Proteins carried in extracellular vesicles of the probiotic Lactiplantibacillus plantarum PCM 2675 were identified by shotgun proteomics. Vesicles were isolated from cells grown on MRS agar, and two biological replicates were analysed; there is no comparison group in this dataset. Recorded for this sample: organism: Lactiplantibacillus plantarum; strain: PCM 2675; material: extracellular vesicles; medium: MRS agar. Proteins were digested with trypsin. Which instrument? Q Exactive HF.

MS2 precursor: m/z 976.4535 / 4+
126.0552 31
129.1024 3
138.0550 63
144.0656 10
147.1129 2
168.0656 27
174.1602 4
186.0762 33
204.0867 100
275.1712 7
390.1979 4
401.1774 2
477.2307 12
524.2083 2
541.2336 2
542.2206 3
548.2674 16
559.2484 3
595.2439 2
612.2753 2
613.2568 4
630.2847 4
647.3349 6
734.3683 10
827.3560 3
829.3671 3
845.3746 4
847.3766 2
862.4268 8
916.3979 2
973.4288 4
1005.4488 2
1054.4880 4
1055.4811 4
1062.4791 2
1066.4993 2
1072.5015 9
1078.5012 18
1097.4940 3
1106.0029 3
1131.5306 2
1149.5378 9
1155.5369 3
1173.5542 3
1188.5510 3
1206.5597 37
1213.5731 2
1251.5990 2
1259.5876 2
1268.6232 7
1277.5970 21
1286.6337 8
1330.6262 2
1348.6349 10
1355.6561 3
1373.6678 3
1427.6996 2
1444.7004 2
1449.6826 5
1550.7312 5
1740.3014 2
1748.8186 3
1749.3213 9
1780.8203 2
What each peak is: y1 +K at 147.1129, y3 +GA at 275.1712, y4 +D at 390.1979, y5 +S at 477.2307, y6 +A at 548.2674, y7 +V at 647.3349, y8 +S at 734.3683, y9 +Q at 862.4268, y11 +TD at 1078.5012, y12 +A at 1149.5378, y13 +G at 1206.5597, y14 +A at 1277.5970, y15 +A at 1348.6349, y16 +T at 1449.6826, y17 +T at 1550.7312, y19 +TE at 1780.8203, y23 2+ at 1062.4791, y24 2+ +S at 1106.0029, b5 at 401.1774, b7 +SA at 559.2484, b8 +A at 630.2847, b10 +SQ at 845.3746, b11 +Q at 973.4288, b12 +V at 1072.5015, b13 +T at 1173.5542, b14 +L at 1286.6337, b15 +S at 1373.6678, b16 +A at 1444.7004, y1-H2O at 129.1024, y12-H2O at 1131.5306, y13-H2O at 1188.5510, y14-H2O at 1259.5876, y15-H2O at 1330.6262, y24-NH3 2+ at 1097.4940, b7-H2O at 541.2336, b7-NH3 at 542.2206, b8-H2O at 612.2753, b8-NH3 at 613.2568, b12-H2O at 1054.4880, b12-NH3 at 1055.4811, b13-H2O at 1155.5369, b14-H2O at 1268.6232, b15-H2O at 1355.6561, HexNAc fragment at 138.0550, HexNAc fragment at 144.0656, HexNAc-2H2O at 168.0656, HexNAc-H2O at 186.0762, HexNAc at 204.0867, Y0 2+ at 1748.8186, Y0 2+ 13C at 1749.3213
Best match: GNSAASAASQQVTLSAGSQTETTAAGATDQSVASDGAK with O-linked sugar of composition HexNAc2 (+406.159 Da) (unlocalised), probability 90%
Observed mass: 3901.785 Da